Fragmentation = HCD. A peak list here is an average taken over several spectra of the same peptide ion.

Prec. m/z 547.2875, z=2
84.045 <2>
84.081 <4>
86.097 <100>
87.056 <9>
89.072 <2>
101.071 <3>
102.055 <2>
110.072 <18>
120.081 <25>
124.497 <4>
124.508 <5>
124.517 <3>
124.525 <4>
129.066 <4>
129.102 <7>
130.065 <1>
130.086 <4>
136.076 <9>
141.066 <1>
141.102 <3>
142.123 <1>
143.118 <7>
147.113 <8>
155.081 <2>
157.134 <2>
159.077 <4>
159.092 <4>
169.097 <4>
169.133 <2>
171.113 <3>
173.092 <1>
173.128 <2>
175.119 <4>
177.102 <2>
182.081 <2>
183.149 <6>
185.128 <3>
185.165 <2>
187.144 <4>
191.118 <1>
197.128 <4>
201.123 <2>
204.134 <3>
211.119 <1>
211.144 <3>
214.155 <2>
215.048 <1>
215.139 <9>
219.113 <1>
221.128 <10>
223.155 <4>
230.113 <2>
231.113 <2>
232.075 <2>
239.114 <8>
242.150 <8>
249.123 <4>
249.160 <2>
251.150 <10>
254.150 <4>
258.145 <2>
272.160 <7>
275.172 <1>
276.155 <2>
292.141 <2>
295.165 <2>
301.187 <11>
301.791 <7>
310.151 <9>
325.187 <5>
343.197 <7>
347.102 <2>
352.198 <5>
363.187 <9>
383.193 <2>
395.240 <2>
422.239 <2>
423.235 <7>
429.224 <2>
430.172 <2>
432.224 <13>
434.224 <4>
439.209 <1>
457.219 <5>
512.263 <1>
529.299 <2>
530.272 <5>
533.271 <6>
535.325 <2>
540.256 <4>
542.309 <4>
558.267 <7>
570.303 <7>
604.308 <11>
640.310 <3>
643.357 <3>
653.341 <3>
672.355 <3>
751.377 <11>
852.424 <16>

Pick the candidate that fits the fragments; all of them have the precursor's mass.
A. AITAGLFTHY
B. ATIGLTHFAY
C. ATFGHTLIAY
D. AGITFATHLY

Best fit: D

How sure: firm, 99%
Annotated peaks: immonium L/I 86.097 | a2+ 101.071 | immonium H 110.072 | immonium F 120.081 | b2+ 129.066 | immonium Y 136.076 | int. GI-CO 143.118 | int. AT-H2O 155.081 | int. GI 171.113 | int. AT 173.092 | y1+ 182.081 | int. IT-CO 187.144 | int. FA-CO 191.118 | int. IT-H2O 197.128 | int. TH-CO 211.119 | a3+ 214.155 | int. IT 215.139 | int. FA 219.113 | int. TF-CO 221.128 | int. HL-CO 223.155 | int. TF-H2O 231.113 | int. TH 239.114 | b3+ 242.150 | int. TF 249.123 | int. HL 251.150 | int. GIT-H2O 254.150 | int. GIT 272.160 | int. ATH-H2O 292.141 | y2+ 295.165 | int. ATH 310.151 | b4-H2O+ 325.187 | b4+ 343.197 | int. THL 352.198 | int. ATHL 423.235 | y3+ 432.224 | int. FATH 457.219 | y4+ 533.271 | y5+ 604.308 | y6+ 751.377 | y7+ 852.424